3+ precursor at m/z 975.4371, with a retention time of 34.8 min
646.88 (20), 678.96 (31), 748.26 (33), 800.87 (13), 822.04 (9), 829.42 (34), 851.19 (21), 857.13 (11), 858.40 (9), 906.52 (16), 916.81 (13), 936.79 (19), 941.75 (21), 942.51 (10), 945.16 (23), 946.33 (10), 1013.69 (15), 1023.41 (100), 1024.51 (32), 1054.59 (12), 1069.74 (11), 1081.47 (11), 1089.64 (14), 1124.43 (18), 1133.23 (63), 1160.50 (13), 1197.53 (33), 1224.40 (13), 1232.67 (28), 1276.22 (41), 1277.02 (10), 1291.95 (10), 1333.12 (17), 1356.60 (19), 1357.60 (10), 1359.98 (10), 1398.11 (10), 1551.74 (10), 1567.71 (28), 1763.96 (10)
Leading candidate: TSALSAKSC(cam)ESNSPFPVHPGTAEC(cam)C(cam)TK selected as M+1
How sure: 0.70
Could also be: TSALSAKSC(cam)ESN(deam)SPFPVHPGTAEC(cam)C(cam)TK - 0.15; other - 0.15
Matched peaks (first sequence): y(12)++ at 678.96 | y(14)++ at 800.87 | y(22)+++ at 822.04 | y(23)+++ or y(7)-H2O+ at 851.19 | b(9)+ at 906.52 | y(26)+++ or b(18)-H2O++ at 941.75 | y(17)++ at 945.16 | y(9)+ at 1023.41 | y(9)+ M+1 at 1024.51 | b(21)-H2O++ at 1069.74 | y(19)++ at 1089.64 | y(20)-NH3++ or y(20)-H2O++ at 1124.43 | y(20)++ at 1133.23 | y(10)+ at 1160.50 | y(22)++ at 1232.67 | y(23)++ at 1276.22 | y(12)+ at 1356.60 | y(12)+ M+1 at 1357.60 | b(15)+ at 1567.71 | b(17)+ at 1763.96

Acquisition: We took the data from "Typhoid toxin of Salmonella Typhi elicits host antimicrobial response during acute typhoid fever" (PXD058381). Species: Homo sapiens. Plasma immunodepleted of 14 abundant proteins (MARS-14), acetone precipitated, S-Trap trypsin digestion; nanoLC (125 min gradient, C18) on Orbitrap Elite, label-free quantification with MaxQuant. Conditions of this sample: material: blood plasma, immunodepleted of 14 abundant proteins. Digestion enzyme: trypsin. Spectra were recorded on LTQ Orbitrap Elite using CID fragmentation. Fragment masses are of low resolution, good to about 0.5 m/z.